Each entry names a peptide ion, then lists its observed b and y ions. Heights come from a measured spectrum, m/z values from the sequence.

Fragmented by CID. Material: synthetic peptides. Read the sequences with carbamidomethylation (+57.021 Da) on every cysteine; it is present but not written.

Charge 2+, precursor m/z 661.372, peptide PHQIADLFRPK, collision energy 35
235.119 <94.9> b2, 244.166 <15.1> y2, 363.178 <37.2> b3,
400.267 <18.9> y3, 461.743 <1.2> b8^2, 476.262 <18.8> b4,
480.287 <0.8> y8^2, 539.793 <24.4> b9^2, 544.317 <15.2> y9^2,
547.299 <43.6> b5, 547.335 <43.6> y4, 588.320 <21.2> b10^2,
612.846 <78.9> y10^2, 775.410 <53.6> b7, 775.446 <53.6> y6,
846.483 <73.8> y7, 922.478 <18.6> b8, 959.567 <79.3> y8,
1078.579 <51.6> b9, 1087.626 <100.0> y9, 1175.632 <4.7> b10,
1224.685 <1.6> y10

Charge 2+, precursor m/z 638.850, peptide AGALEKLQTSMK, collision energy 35
200.103 <11.3> b3, 278.153 <12.1> y2, 313.187 <8.2> b4,
342.208 <2.8> b7^2, 354.191 <2.8> y6^2, 365.185 <18.8> y3,
406.237 <3.1> b8^2, 418.239 <6.8> y7^2, 442.230 <22.9> b5,
456.761 <5.0> b9^2, 466.233 <33.5> y4, 482.760 <10.7> y8^2,
500.277 <3.1> b10^2, 539.302 <44.4> y9^2, 570.325 <15.2> b6,
574.821 <97.6> y10^2, 594.292 <38.6> y5, 603.332 <39.9> y11^2,
683.409 <35.0> b7, 707.376 <100.0> y6, 811.467 <41.8> b8,
835.471 <95.4> y7, 912.515 <22.6> b9, 964.513 <75.6> y8,
999.547 <17.3> b10, 1077.597 <8.2> y9, 1130.587 <39.3> b11,
1148.634 <22.8> y10, 1205.656 <0.3> y11

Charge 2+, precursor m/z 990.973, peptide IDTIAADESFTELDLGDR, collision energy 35
330.166 <3.6> b3, 347.167 <16.3> y3, 443.250 <17.2> b4,
460.251 <41.2> y4, 514.287 <8.1> b5, 533.264 <1.8> y9^2,
575.278 <63.0> y5, 585.324 <35.5> b6, 641.302 <7.2> y11^2,
688.362 <69.1> y6, 700.351 <18.5> b7, 734.334 <47.2> y13^2,
769.852 <11.3> y14^2, 817.405 <46.0> y7, 826.394 <42.6> y15^2,
829.394 <21.4> b8, 876.918 <42.9> y16^2, 916.426 <36.6> b9,
918.453 <100.0> y8, 934.431 <26.9> y17^2, 1063.494 <24.3> b10,
1065.521 <61.7> y9, 1152.553 <74.6> y10, 1164.542 <31.2> b11,
1281.596 <56.0> y11, 1293.584 <22.5> b12, 1396.623 <88.7> y12,
1406.669 <85.8> b13, 1467.660 <68.6> y13, 1521.696 <38.5> b14,
1538.697 <87.9> y14, 1634.780 <15.4> b15, 1651.781 <2.7> y15,
1691.801 <4.5> b16, 1806.828 <9.5> b17

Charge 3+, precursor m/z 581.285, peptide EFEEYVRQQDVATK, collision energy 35
248.160 <1.5> y2, 267.150 <0.1> y5^2, 277.118 <1.6> b2,
319.198 <3.6> y3, 331.179 <0.9> y6^2, 395.209 <2.4> y7^2,
406.161 <0.5> b3, 418.266 <5.6> y4, 473.259 <100.0> y8^2,
477.222 <1.0> b7^2, 522.793 <80.1> y9^2, 533.293 <13.6> y5,
535.203 <2.0> b4, 541.251 <3.5> b8^2, 604.325 <90.6> y10^2,
605.280 <8.2> b9^2, 661.352 <8.8> y6, 668.846 <50.8> y11^2,
698.267 <0.8> b5, 733.368 <21.6> y12^2, 747.847 <0.5> b12^2,
789.410 <15.5> y7, 797.335 <1.4> b6, 798.370 <1.6> b13^2,
953.436 <0.1> b7

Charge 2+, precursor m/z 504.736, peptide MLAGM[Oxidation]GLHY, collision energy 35
182.081 <4.1> y1, 245.126 <28.4> y4^2, 245.132 <28.4> b2,
316.169 <10.8> b3, 318.644 <0.3> y5^2, 319.140 <6.9> y2,
347.155 <0.4> y6^2, 373.190 <0.9> b4, 382.673 <7.2> y7^2,
414.199 <8.9> b8^2, 432.224 <0.9> y3, 439.215 <6.6> y8^2,
489.246 <5.6> y4, 520.226 <1.9> b5, 577.247 <0.5> b6,
636.281 <2.5> y5, 690.331 <3.6> b7, 693.302 <21.5> y6,
764.340 <100.0> y7, 827.390 <3.4> b8, 877.424 <8.0> y8

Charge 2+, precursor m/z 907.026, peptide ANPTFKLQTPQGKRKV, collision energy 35
384.188 <1.1> b4, 402.282 <4.1> y3, 501.274 <0.2> b9^2,
530.377 <2.7> y4, 531.256 <2.2> b5, 587.399 <9.1> y5,
641.901 <4.4> y11^2, 642.341 <4.4> b12^2, 659.351 <2.3> b6,
706.388 <0.7> b13^2, 715.436 <14.6> y12^2, 715.457 <14.6> y6,
772.435 <15.2> b7, 784.439 <7.4> b14^2, 812.510 <40.0> y7,
814.486 <100.0> y14^2, 848.486 <43.0> b15^2, 871.507 <9.3> y15^2,
900.494 <0.7> b8, 913.558 <13.5> y8

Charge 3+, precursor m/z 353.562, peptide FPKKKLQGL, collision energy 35
132.102 <4.9> y1, 187.115 <0.2> b3^2, 189.123 <3.7> y2,
245.128 <2.2> b2, 251.163 <0.8> b4^2, 279.684 <0.2> y5^2,
315.210 <1.9> b5^2, 317.182 <0.7> y3, 343.732 <0.8> y6^2,
371.752 <2.7> b6^2, 373.223 <0.8> b3, 407.779 <8.5> y7^2,
430.266 <0.7> y4, 435.782 <6.3> b7^2, 456.305 <100.0> y8^2,
464.292 <22.6> b8^2, 501.318 <0.8> b4, 558.361 <1.2> y5,
629.413 <0.2> b5, 686.456 <2.1> y6, 742.497 <0.1> b6,
814.551 <0.1> y7

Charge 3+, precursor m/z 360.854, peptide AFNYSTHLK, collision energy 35
147.113 <1.1> y1, 199.132 <0.4> y3^2, 219.113 <13.9> b2,
249.655 <0.4> y4^2, 260.197 <3.1> y2, 293.171 <1.5> y5^2,
333.156 <2.1> b3, 374.703 <7.5> y6^2, 397.256 <0.8> y3,
411.182 <0.2> b7^2, 431.725 <100.0> y7^2, 467.725 <0.6> b8^2,
496.219 <5.5> b4, 498.303 <2.0> y4, 505.259 <26.9> y8^2,
583.251 <0.2> b5, 585.336 <9.8> y5, 684.299 <0.1> b6,
748.399 <1.1> y6, 821.358 <0.1> b7, 862.442 <0.1> y7,
934.442 <0.1> b8

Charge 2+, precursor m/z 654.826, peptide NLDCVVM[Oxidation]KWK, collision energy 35
228.134 <25.5> b2, 333.192 <35.4> y2, 343.161 <20.4> b3,
354.199 <1.8> y5^2, 403.733 <1.4> y6^2, 461.287 <19.7> y3,
483.749 <69.0> y7^2, 488.733 <11.5> b8^2, 503.192 <10.8> b4,
541.262 <100.0> y8^2, 581.773 <8.8> b9^2, 597.804 <36.1> y9^2,
602.260 <59.7> b5, 608.323 <49.2> y4, 701.329 <18.5> b6,
707.391 <65.3> y5, 806.459 <31.3> y6, 848.364 <11.1> b7,
966.490 <63.8> y7, 976.459 <22.3> b8, 1081.517 <85.1> y8,
1162.538 <38.6> b9, 1194.601 <0.7> y9

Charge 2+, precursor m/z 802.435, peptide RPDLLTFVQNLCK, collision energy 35
254.161 <8.4> b2, 307.143 <29.8> y2, 369.188 <42.5> b3,
420.228 <14.4> y3, 471.774 <51.2> b8^2, 505.260 <10.6> y8^2,
534.270 <32.3> y4, 592.825 <59.6> b10^2, 595.356 <60.5> b5,
662.329 <29.5> y5, 675.858 <7.3> y11^2, 696.404 <78.4> b6,
729.382 <46.5> b12^2, 761.397 <100.0> y6, 843.472 <45.3> b7,
908.466 <21.9> y7, 942.541 <35.6> b8, 1009.514 <31.8> y8,
1070.599 <53.6> b9, 1122.598 <7.6> y9, 1184.642 <33.7> b10,
1235.682 <59.6> y10, 1297.726 <67.7> b11, 1350.709 <26.7> y11,
1447.761 <4.4> y12, 1457.757 <21.2> b12

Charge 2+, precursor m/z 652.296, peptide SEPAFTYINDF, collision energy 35
217.082 <1.7> b2, 281.113 <3.4> y2, 314.135 <2.9> b3,
385.172 <5.3> b4, 395.156 <14.1> y3, 508.240 <26.6> y4,
532.240 <52.2> b5, 633.288 <90.8> b6, 671.304 <100.0> y5,
772.351 <63.2> y6, 796.351 <27.4> b7, 909.435 <23.5> b8,
919.420 <11.6> y7, 990.457 <7.4> y8, 1023.478 <6.1> b9,
1087.510 <2.3> y9, 1138.505 <8.7> b10

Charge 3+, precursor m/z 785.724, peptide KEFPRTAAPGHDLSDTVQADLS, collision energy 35
258.145 <0.8> b2, 334.161 <0.6> y3, 405.198 <3.9> y4,
405.213 <3.9> b3, 415.730 <1.8> b7^2, 451.248 <14.9> b8^2,
499.775 <4.4> b9^2, 502.266 <1.7> b4, 528.285 <2.2> b10^2,
533.257 <7.6> y5, 596.815 <12.1> b11^2, 632.325 <6.8> y6,
654.328 <24.1> b12^2, 658.367 <3.3> b5, 679.315 <6.8> y13^2,
710.870 <22.6> b13^2, 727.842 <13.3> y14^2, 733.373 <37.6> y7,
754.386 <17.7> b14^2, 763.360 <10.1> y15^2, 798.879 <1.3> y16^2,
811.900 <15.9> b15^2, 830.452 <7.0> b7, 848.400 <0.2> y8,
862.424 <11.0> b16^2, 901.489 <8.2> b8, 911.958 <79.7> b17^2,
927.453 <2.1> y18^2, 935.432 <4.3> y9, 975.979 <74.4> y19^2,
975.987 <74.4> b18^2, 998.542 <3.3> b9, 1011.506 <55.4> b19^2,
1048.516 <7.4> y10, 1049.514 <8.0> y20^2, 1055.563 <1.6> b10,
1069.019 <100.0> b20^2, 1114.035 <12.9> y21^2, 1163.543 <2.3> y11,
1192.622 <0.9> b11, 1300.602 <0.3> y12, 1307.649 <0.9> b12,
1357.623 <0.6> y13, 1420.733 <0.5> b13, 1454.676 <3.2> y14

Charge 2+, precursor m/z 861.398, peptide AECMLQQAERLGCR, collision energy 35
335.150 <1.7> y2, 361.118 <11.3> b3, 392.171 <7.6> y3,
431.222 <0.7> y7^2, 492.158 <4.1> b4, 495.251 <1.4> y8^2,
505.255 <20.1> y4, 559.280 <2.4> y9^2, 605.242 <6.4> b5,
609.274 <1.6> b10^2, 615.822 <3.4> y10^2, 661.356 <21.1> y5,
665.816 <0.9> b11^2, 681.342 <7.7> y11^2, 694.326 <1.9> b12^2,
733.301 <4.7> b6, 761.358 <100.0> y12^2, 774.342 <5.1> b13^2,
790.399 <1.8> y6, 932.396 <3.8> b8, 989.495 <2.4> y8,
1061.439 <6.0> b9, 1117.553 <1.5> y9, 1217.540 <12.5> b10,
1230.637 <0.5> y10, 1330.624 <7.0> b11, 1361.678 <1.5> y11,
1387.646 <4.0> b12, 1521.708 <0.1> y12, 1547.676 <11.5> b13

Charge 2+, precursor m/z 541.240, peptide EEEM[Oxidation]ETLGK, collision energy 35
204.134 <64.7> y2, 259.092 <18.0> b2, 274.158 <33.4> y5^2,
317.218 <56.2> y3, 388.135 <9.9> b3, 412.197 <50.0> y7^2,
418.266 <100.0> y4, 476.718 <8.1> y8^2, 535.170 <34.4> b4,
547.309 <35.6> y5, 664.213 <4.2> b5, 694.344 <16.1> y6,
765.261 <12.9> b6, 823.387 <45.1> y7, 878.345 <19.2> b7,
935.366 <16.4> b8